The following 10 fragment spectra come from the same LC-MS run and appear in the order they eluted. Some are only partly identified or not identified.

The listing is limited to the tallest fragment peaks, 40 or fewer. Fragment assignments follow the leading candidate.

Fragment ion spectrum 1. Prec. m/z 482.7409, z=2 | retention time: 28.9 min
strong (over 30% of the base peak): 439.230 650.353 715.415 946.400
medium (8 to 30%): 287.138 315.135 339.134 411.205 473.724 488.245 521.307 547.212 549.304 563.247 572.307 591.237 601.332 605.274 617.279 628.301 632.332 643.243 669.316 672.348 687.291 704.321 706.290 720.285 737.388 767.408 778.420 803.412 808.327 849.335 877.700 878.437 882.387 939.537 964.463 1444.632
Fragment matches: 521.307 is y4; 650.353 is y5; 737.388 is y6; 315.135 is b4; 591.237 is b6; 704.321 is b7; 632.332 is y5-H2O; 411.205 is y7-NH3++; 878.437 is y8-NH3; 439.230 is y8-H2O++; 563.247 is a6
Likeliest peptide: S[Dehydrated]GTSEFLNK (confidence 45%); SGT[Dehydrated]SEFLNK (confidence 40%)
Positional isomers that this scan does not fully resolve.

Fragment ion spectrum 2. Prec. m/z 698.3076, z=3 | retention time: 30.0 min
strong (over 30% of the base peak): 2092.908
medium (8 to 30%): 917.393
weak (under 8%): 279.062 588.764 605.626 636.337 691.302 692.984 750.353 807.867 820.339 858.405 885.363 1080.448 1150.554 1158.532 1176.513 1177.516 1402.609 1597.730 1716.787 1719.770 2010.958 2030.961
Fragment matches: 691.302 is y6; 820.339 is y7; 917.393 is y8; 1080.448 is y9; 750.353 is y12++; 807.867 is y13++; 858.405 is y14++; 279.062 is b2; 885.363 is b7; 1176.513 is b9; 588.764 is b9++; 1402.609 is b11; 1597.730 is y13-NH3; 2092.908 is precursor; 1177.516 is b9 M+1
Likeliest peptide: M[Dioxidation]DVTDKYKYPEGSDQER (confidence 90%)
Precursor mass error: -2.2 ppm

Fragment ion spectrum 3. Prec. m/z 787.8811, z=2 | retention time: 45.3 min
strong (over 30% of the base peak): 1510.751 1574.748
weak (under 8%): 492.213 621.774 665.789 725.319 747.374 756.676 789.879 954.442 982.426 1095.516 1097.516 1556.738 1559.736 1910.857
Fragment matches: 725.319 is b5; 982.426 is b7; 1095.516 is b8; 621.774 is b9++; 1574.748 is precursor
Likeliest peptide: M[Dioxidation]LREYQELM[Oxidation]SVK (confidence 40%)

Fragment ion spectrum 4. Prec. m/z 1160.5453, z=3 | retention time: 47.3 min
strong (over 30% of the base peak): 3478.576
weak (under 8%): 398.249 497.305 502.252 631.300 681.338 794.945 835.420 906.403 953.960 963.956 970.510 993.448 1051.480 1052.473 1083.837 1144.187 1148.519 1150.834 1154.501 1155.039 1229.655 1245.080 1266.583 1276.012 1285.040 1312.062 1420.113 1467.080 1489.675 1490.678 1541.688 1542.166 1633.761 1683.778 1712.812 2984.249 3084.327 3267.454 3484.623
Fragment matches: 502.252 is y4; 631.300 is y5; 906.403 is y8; 993.448 is y9; 1155.039 is y23++; 1312.062 is y26++; 1420.113 is y28++; 1541.688 is y31++; 1633.761 is y33++; 497.305 is b5; 1489.675 is b31++
Likeliest peptide: NVALVSGDTENAKGQGEQGSTGGTN[Deamidated]ISSTSEPKEE (confidence 25%); NVALVSGDTENAKGQGEQ[Deamidated]GSTGGTNISSTSEPKEE (confidence 15%); NVALVSGDTEN[Deamidated]AKGQGEQGSTGGTNISSTSEPKEE (confidence 15%); NVALVSGDTENAKGQ[Deamidated]GEQGSTGGTNISSTSEPKEE (confidence 15%)
Positional isomers that this scan does not fully resolve.

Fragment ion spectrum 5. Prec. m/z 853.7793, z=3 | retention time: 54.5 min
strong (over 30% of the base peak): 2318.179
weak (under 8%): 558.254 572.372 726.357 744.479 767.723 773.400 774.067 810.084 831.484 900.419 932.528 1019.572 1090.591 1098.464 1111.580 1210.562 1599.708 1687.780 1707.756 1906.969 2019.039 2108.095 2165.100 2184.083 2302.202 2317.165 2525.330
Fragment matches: 572.372 is y5; 831.484 is y8; 932.528 is y9; 1019.572 is y10; 1090.591 is y11; 1906.969 is y19; 2318.179 is y24
Likeliest peptide: LQPGGSLN[Deamidated]ANTSNTIASTSATTPVKK (confidence 30%); LQPGGSLNAN[Deamidated]TSNTIASTSATTPVKK (confidence 25%); LQPGGSLNANTSN[Deamidated]TIASTSATTPVKK (confidence 20%); LQPGGSLNANTSNTIASTSATTPVKK with an M+1 precursor (confidence 5%)

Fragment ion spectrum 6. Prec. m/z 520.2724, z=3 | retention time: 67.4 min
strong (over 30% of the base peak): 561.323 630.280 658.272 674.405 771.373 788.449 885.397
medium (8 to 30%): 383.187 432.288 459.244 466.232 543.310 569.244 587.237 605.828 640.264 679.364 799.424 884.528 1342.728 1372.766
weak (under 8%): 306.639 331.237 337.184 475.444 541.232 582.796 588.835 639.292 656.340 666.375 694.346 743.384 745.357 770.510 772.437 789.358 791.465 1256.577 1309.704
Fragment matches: 331.237 is y3; 432.288 is y4; 561.323 is y5; 674.405 is y6; 788.449 is y7; 1372.766 is y12; 587.237 is b5; 658.272 is b6; 771.373 is b7; 885.397 is b8; 543.310 is y5-H2O; 640.264 is b6-H2O; 630.280 is a6
Likeliest peptide: DAERDALNIETAIK (confidence 99%)
Precursor mass error: -2.9 ppm

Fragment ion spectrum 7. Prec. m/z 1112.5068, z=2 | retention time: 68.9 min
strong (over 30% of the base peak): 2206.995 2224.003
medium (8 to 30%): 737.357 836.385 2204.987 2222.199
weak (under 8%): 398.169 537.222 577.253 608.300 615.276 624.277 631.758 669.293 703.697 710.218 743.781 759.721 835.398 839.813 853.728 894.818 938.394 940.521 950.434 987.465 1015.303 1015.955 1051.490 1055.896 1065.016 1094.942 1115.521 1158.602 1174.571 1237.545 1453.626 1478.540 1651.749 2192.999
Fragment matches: no ion series assigned
Likeliest peptide: unknown

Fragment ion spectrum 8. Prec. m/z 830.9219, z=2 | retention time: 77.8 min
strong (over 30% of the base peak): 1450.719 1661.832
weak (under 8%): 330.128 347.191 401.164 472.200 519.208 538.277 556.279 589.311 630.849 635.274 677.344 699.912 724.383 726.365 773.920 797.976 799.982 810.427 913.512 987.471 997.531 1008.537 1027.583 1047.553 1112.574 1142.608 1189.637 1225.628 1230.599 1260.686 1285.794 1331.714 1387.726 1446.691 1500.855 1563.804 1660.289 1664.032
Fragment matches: 347.191 is y3; 589.311 is y5; 913.512 is y8; 1189.637 is y10; 1260.686 is y11; 630.849 is y11++; 1331.714 is y12; 330.128 is b3; 401.164 is b4; 472.200 is b5; 635.274 is b6
Likeliest peptide: DVDAAYLN[Ammonia-loss]KVELEAK (confidence 70%)

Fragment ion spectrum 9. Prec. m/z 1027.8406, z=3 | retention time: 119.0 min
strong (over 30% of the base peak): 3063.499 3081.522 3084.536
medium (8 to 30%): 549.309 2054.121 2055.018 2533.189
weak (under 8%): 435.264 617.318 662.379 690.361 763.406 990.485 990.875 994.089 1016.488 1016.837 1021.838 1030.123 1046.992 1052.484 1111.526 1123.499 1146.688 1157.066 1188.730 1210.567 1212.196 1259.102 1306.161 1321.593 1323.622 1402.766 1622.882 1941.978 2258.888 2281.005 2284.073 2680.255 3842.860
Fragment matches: 435.264 is y3; 549.309 is y4; 1123.499 is b10; 1210.567 is b22++; 2533.189 is b23; 990.485 is y8-NH3; 1941.978 is y17-NH3; 1021.838 is precursor-H2O+++
Likeliest peptide: DVDAAYM[Oxidation]NKVELQAKAD[Dehydrated]TLTDEINFLR (confidence 10%); DVDAAYM[Oxidation]NKVE[Dehydrated]LQAKADTLTDEINFLR (confidence 5%); DVDAAYM[Oxidation]NKVELQAKADT[Dehydrated]LTDEINFLR (confidence 5%); DVDAAYM[Oxidation]NKVELQAKADTLTD[Dehydrated]EINFLR (confidence 5%)
Positional isomers that this scan does not fully resolve.

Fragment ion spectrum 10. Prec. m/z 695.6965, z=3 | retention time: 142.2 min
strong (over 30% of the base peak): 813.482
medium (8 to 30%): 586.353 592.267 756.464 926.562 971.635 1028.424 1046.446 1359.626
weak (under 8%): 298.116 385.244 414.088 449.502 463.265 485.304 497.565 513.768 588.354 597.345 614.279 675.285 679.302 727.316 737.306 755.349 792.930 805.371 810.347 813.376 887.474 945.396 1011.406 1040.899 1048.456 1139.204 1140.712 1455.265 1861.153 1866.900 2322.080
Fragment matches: 485.304 is y5; 586.353 is y6; 756.464 is y8; 813.482 is y9; 926.562 is y10; 1140.712 is y12; 592.267 is b5; 945.396 is b7; 1046.446 is b8; 737.306 is b6-H2O; 1028.424 is b8-H2O; 385.244 is TLIG internal
Likeliest peptide: ISFDEYW[Trp->Kynurenin]TLIGGITGPIAK (confidence 40%)

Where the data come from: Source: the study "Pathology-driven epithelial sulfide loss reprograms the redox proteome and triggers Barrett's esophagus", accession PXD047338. Species sampled: Homo sapiens. The study examines protein persulfidation and total proteome changes in esophageal epithelium across healthy squamous, reflux-exposed (GERD) and metaplastic (Barrett's esophagus) tissue from patients. Experimental models altering hydrogen sulfide levels are also used. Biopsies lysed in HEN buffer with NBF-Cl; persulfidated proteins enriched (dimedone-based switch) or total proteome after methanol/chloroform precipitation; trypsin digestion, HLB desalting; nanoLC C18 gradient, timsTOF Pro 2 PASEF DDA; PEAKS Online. Conditions of this sample: material: esophageal biopsy. Proteins were subjected to digestion with trypsin. The spectra were recorded on timsTOF Pro 2.